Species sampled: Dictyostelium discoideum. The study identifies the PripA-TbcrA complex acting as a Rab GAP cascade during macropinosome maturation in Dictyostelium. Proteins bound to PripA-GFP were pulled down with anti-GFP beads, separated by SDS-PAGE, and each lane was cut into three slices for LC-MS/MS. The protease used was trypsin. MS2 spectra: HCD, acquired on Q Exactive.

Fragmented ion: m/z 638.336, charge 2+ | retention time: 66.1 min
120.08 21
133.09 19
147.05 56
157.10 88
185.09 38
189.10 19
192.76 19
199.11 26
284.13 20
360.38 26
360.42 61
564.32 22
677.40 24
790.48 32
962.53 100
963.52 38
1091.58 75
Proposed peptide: SPEGDILELFR (secure, 99%)
Formula: C57H90N14O19 | Theoretical neutral mass: 1274.6507 Da | Protein: Protein phosphatase 2C-related protein (DDB_G0284243, Q54PX6)
Peak identities:
mz,ion
120.08,immonium F
157.10,a_2
185.09,b_2
564.32,y_4
677.40,y_5
790.48,y_6
962.53,y_8
1091.58,y_9